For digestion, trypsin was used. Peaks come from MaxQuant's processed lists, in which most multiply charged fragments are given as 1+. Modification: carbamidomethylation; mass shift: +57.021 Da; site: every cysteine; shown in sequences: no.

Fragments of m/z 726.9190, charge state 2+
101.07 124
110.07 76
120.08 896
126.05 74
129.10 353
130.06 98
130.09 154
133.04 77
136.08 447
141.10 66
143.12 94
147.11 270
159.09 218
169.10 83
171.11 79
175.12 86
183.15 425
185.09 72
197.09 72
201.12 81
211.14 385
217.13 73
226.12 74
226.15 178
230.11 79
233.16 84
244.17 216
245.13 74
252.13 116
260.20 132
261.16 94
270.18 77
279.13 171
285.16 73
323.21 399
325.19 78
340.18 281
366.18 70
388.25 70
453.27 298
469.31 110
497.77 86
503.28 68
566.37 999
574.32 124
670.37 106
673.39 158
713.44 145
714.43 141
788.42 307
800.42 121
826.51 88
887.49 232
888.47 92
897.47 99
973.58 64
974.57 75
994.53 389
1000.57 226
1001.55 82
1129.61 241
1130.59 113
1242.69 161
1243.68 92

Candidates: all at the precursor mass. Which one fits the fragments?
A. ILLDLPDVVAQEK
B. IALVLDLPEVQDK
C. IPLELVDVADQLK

Candidate C: IPLELVDVADQLK.

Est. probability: 99%
Annotated peaks: 147.11 y1, 260.20 y2, 388.25 y3, 503.28 y4, 574.32 y5, 673.39 y6, 788.42 y7, 887.49 y8, 1000.57 y9, 1129.61 y10, 1242.69 y11, 670.37 y12++, 211.14 b2, 453.27 b4, 566.37 b5, 129.10 y1-H2O, 130.09 y1-NH3, 183.15 a2, 340.18 int(PLE), 101.07 immonium Q